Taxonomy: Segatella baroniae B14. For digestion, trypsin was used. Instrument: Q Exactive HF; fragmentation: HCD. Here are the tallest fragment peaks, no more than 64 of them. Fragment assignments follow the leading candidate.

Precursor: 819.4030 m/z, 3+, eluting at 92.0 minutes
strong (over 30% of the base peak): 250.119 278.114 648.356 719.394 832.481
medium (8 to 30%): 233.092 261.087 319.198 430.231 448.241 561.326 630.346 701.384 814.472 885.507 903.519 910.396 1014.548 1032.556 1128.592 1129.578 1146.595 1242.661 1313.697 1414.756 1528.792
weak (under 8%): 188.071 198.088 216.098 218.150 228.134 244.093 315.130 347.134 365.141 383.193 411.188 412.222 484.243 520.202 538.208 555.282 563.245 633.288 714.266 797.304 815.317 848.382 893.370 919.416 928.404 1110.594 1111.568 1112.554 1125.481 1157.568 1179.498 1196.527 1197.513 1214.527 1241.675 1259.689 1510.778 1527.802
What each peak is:
719.394 → y7
250.119 → a2
832.481 → y8
648.356 → y6
278.114 → b2
1242.661 → y12
1129.578 → y11
701.384 → y7-18
903.519 → y9
319.198 → y3
1014.548 → y10-18
814.472 → y8-18
261.087 → b2-17
448.241 → y4
1528.792 → y15
630.346 → y6-18
1032.556 → y10
885.507 → y9-18
1313.697 → y13
561.326 → y5
910.396 → b8-18
430.231 → y4-18
1414.756 → y14
383.193 → int. TALN(-nh3)
1111.568 → y11-18
797.304 → b7-18
1197.513 → b11-17
365.141 → b3
1112.554 → y11-17
347.134 → b3-18
815.317 → b7
216.098 → int. NT
218.150 → y2
1196.527 → b11-18
198.088 → int. NT-18
928.404 → b8
1510.778 → y15-18
228.134 → int. LN
411.188 → int. ALN(-nh3)E
714.266 → b6
1125.481 → b10-18
1214.527 → b11
Ranking:
* NYSGYETLNTALN(-nh3)EAIASLETAK, probability 0.70